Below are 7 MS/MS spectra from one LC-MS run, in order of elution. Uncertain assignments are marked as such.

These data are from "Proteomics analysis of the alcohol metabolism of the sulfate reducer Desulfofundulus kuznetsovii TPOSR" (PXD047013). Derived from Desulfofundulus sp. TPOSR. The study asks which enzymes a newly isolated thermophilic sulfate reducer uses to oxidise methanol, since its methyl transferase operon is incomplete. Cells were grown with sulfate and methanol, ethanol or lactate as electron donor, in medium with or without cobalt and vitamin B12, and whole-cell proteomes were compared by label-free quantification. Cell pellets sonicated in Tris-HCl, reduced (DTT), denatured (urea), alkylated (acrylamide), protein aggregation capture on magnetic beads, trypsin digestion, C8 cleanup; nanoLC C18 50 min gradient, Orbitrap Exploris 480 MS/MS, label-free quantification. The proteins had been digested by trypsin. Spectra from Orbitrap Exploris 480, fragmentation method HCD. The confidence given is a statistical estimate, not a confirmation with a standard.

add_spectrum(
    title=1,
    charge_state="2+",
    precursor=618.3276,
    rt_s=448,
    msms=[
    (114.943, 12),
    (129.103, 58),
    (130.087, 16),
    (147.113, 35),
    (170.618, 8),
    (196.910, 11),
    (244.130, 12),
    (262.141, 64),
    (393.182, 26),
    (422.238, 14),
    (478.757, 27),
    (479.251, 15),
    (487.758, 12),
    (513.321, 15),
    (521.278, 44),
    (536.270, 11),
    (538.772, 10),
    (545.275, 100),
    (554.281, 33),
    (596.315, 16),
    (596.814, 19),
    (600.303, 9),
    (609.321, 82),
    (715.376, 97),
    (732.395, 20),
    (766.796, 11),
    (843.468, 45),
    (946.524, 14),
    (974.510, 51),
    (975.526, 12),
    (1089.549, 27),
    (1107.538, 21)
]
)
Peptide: TGRVVSDKMDK, 99%
Peak labels: 129.103 -> y1-H2O, 130.087 -> y1-NH3, 147.113 -> y1, 244.130 -> y2-H2O, 262.141 -> y2, 393.182 -> y3, 422.238 -> b8^2, 478.757 -> b9-H2O^2, 479.251 -> b9-NH3^2, 487.758 -> b9^2, 513.321 -> b5, 521.278 -> y4, 536.270 -> b10-H2O^2, 545.275 -> b10^2, 609.321 -> parent-H2O^2, 715.376 -> b7, 843.468 -> b8, 974.510 -> b9, 1089.549 -> b10

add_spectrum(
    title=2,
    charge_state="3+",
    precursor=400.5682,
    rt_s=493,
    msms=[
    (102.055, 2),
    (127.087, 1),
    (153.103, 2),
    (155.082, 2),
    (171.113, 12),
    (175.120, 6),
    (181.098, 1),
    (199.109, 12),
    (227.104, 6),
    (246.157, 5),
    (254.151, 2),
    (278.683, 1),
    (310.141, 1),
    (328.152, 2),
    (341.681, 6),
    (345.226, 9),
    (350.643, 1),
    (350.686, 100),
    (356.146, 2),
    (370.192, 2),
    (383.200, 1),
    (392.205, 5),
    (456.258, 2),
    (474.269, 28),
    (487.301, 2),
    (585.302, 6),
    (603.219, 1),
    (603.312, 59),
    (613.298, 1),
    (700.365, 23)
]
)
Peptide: ARKEVEAQIR, 60%; something else, 40%
Peak labels: 102.055 -> imm. E, 175.120 -> y1, 487.301 -> y4
Probably co-isolated: TPEEVAR/2 at m/z 401.21, with 199.109 -> b2, 246.157 -> y2, 328.152 -> b3, 345.226 -> y3, 474.269 -> y4, 603.312 -> y5, 700.365 -> y6

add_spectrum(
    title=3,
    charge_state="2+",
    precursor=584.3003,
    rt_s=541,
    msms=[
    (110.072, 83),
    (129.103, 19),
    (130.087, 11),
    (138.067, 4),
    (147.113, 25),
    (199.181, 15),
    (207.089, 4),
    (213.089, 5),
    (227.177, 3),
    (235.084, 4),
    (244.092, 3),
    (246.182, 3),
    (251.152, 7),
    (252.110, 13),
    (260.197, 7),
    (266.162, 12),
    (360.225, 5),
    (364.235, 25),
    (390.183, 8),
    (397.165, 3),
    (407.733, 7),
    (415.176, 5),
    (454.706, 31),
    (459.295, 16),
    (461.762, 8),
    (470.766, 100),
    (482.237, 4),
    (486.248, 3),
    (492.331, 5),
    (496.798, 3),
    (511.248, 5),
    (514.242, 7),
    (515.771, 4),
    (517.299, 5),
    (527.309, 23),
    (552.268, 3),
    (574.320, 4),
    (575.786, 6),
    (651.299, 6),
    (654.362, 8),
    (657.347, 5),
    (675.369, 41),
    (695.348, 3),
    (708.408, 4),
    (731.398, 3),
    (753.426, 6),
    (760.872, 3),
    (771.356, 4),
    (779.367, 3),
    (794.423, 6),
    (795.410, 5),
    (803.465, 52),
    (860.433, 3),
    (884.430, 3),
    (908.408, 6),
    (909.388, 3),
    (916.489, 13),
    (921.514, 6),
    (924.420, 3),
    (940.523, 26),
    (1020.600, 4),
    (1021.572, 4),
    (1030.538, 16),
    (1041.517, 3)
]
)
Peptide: HNYVHQEIK, 99%
Peak labels: 110.072 -> imm. H, 129.103 -> y1-H2O, 130.087 -> y1-NH3, 147.113 -> y1, 235.084 -> b2-NH3, 252.110 -> b2, 260.197 -> y2, 390.183 -> b6^2, 397.165 -> b3-H2O, 415.176 -> b3, 454.706 -> b7^2, 486.248 -> a4, 511.248 -> b8^2, 514.242 -> b4, 515.771 -> y8^2, 517.299 -> y4, 575.786 -> parent-NH3^2, 651.299 -> b5, 654.362 -> y5, 753.426 -> y6, 779.367 -> b6, 908.408 -> b7, 916.489 -> y7, 1030.538 -> y8
Probably co-isolated: ILHKTDVGGVK/2 at m/z 583.85, with 227.177 -> b2, 246.182 -> y2, 360.225 -> y4, 364.235 -> b3, 459.295 -> y5, 492.331 -> b4, 574.320 -> y6, 675.369 -> y7, 708.408 -> b6, 803.465 -> y8, 921.514 -> b9, 940.523 -> y9

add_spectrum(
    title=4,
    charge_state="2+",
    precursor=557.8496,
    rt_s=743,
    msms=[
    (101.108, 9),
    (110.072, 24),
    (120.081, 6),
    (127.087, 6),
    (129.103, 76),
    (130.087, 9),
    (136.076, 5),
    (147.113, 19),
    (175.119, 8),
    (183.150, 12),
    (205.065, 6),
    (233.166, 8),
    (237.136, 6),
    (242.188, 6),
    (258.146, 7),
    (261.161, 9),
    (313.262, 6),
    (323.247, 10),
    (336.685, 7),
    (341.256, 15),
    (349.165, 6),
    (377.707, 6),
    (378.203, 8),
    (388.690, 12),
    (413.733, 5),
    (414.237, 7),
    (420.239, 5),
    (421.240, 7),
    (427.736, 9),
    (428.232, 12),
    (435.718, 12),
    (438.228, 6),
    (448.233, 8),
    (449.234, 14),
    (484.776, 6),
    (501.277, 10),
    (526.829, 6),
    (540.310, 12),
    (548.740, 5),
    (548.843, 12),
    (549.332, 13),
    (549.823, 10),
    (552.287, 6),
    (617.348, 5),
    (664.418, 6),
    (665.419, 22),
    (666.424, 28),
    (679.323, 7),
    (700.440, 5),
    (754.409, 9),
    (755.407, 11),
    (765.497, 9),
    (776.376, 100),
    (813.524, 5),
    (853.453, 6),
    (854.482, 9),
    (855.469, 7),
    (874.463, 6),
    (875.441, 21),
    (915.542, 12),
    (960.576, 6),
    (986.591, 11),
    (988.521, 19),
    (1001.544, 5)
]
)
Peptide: KAGILEKVEK, 90%
Peak labels: 101.108 -> a1, 129.103 -> y1-H2O, 130.087 -> y1-NH3, 147.113 -> y1, 233.166 -> b5-H2O^2, 258.146 -> y2-H2O, 548.843 -> parent-H2O^2, 549.332 -> parent-NH3^2, 915.542 -> y8, 986.591 -> y9

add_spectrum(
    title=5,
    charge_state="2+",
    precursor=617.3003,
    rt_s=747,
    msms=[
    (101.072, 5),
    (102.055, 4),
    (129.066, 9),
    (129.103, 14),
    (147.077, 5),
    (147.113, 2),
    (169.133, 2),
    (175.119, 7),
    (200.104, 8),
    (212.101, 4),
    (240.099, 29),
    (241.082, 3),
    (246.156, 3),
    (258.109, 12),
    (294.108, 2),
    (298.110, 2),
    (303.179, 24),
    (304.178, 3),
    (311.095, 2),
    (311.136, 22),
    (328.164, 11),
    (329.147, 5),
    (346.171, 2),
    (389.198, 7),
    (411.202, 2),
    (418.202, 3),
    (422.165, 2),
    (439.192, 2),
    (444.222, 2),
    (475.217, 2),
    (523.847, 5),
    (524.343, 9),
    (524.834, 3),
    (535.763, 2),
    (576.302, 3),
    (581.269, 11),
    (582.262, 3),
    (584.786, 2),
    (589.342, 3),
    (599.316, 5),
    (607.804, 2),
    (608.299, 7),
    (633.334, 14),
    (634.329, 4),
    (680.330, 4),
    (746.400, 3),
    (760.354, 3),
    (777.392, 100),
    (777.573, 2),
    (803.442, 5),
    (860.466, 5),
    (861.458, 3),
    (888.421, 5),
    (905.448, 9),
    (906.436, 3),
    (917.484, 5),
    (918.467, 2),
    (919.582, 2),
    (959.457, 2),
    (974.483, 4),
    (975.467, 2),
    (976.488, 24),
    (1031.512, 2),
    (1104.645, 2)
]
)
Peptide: EQAQPVYDQR, 99%
Peak labels: 101.072 -> imm. Q, 102.055 -> a1, 175.119 -> y1, 200.104 -> int QA, 240.099 -> b2-H2O, 241.082 -> b2-NH3, 258.109 -> b2, 303.179 -> y2, 311.136 -> b3-H2O, 328.164 -> int QAQ, 329.147 -> b3, 389.198 -> y6^2, 418.202 -> y3, 439.192 -> b4-H2O, 444.222 -> y7-H2O^2, 475.217 -> int PVYD, 581.269 -> y4, 608.299 -> parent-H2O^2, 680.330 -> y5, 777.392 -> y6, 888.421 -> y7-NH3, 905.448 -> y7, 959.457 -> y8-NH3, 976.488 -> y8

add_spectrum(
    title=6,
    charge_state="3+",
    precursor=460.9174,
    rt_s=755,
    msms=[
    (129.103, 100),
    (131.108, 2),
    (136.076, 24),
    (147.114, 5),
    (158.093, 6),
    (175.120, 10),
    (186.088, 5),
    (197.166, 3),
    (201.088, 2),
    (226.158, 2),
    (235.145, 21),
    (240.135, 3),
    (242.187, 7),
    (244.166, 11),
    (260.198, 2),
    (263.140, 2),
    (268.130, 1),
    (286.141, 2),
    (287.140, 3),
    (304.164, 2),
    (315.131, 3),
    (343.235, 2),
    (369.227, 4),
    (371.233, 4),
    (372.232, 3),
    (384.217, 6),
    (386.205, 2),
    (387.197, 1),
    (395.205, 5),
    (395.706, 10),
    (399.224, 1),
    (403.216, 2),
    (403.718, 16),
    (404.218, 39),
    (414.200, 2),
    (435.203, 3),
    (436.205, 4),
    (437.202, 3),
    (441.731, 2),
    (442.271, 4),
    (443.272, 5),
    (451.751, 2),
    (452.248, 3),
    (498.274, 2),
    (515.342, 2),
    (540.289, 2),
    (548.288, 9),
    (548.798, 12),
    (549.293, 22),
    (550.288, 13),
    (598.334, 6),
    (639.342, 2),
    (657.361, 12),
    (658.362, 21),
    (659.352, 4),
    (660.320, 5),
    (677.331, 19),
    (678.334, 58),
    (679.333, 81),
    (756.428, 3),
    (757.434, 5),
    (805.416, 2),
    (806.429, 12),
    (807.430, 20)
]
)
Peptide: NAVTIDHDAIRR, 90%
Peak labels: 158.093 -> a2, 175.120 -> y1, 186.088 -> b2, 268.130 -> b3-NH3, 384.217 -> y6^2, 386.205 -> b4, 399.224 -> y10^3, 441.731 -> y7^2, 498.274 -> y8^2, 515.342 -> y4, 540.289 -> y9-NH3^2, 548.798 -> y9^2, 598.334 -> y10^2

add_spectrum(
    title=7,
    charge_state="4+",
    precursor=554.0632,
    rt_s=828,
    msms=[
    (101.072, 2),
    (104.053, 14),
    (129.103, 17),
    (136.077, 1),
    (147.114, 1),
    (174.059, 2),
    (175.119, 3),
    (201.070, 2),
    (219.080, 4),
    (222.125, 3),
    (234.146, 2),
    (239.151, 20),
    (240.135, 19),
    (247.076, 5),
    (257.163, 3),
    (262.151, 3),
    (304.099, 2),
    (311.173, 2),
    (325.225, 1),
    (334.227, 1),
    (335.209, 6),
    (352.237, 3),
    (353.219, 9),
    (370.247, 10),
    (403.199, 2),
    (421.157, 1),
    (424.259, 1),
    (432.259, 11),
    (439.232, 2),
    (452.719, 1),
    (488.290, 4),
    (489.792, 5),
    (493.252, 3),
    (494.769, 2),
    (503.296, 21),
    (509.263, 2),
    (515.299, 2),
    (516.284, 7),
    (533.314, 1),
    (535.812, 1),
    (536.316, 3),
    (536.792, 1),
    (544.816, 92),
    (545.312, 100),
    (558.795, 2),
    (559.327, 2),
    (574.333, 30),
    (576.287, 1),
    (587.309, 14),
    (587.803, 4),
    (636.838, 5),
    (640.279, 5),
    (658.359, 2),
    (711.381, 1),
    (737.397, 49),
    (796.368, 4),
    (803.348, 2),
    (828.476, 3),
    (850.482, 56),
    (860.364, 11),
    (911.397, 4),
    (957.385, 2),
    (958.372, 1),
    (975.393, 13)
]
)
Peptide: VKKEETIIVGGAGSQDKINAR, 90%
Peak labels: 101.072 -> imm. Q, 175.119 -> y1, 311.173 -> y8^3, 494.769 -> y9^2, 558.795 -> y11^2, 587.309 -> y12^2, 636.838 -> y13^2, 828.476 -> b7
Probably co-isolated: MDGYMM(+15.99)QSK/2 at m/z 553.72, with 147.114 -> y1, 234.146 -> y2, 247.076 -> b2, 304.099 -> b3, 640.279 -> y5, 803.348 -> y6, 860.364 -> y7, 975.393 -> y8